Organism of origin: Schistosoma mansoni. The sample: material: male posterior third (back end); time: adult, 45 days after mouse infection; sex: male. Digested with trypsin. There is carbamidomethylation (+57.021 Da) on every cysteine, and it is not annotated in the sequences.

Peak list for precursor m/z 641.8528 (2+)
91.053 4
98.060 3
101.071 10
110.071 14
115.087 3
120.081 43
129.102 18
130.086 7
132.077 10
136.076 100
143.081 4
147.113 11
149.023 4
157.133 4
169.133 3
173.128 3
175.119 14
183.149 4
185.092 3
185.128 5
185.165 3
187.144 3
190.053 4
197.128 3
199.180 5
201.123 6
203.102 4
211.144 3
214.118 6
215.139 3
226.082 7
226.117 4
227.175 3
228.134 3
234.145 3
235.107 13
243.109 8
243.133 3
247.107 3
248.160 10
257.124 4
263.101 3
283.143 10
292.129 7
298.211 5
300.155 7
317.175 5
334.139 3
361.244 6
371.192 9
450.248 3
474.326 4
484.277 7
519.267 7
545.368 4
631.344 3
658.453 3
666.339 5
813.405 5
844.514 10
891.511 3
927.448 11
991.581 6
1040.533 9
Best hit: GAYFGELALITK
Assignment confidence: 99%
Other candidates: none in contention
PTMs: none
Monoisotopic mass: 1281.6969 Da
Precursor error: -4.6 ppm
Explained intensity: 61%
Protein match: cAMP-dependent protein kinase type II regulatory subunit (A0A3Q0KLT7)
Protein positions: 289-300
Order not shown by the fragments: G1-Y3, G5-E6
Matched peaks:
  136.076 Y immonium
  120.081 F immonium
  129.102 y1-H2O
  235.107 internal AY
  147.113 y1
  248.160 y2
  844.514 y8
  101.071 a2
  371.192 internal GELA
  292.129 b3
  300.155 internal GEL
  130.086 y1-NH3
  361.244 y3
  991.581 y9
  185.128 internal LA
  199.180 internal LI-CO
  298.211 internal LAL
  474.326 y4
  157.133 internal LA-CO
  545.368 y5
  197.128 internal IT-H2O
  215.139 internal IT
  187.144 internal IT-CO
  334.139 internal FGE
  243.133 internal EL
  227.175 internal LI
  658.453 y6
Further peaks fit a co-eluting peptide: NQLNFFGWTR [z=2] - y1 175.119, b2 243.109, y4 519.267, y5 666.339, y6 813.405, y7 927.448, y8 1040.533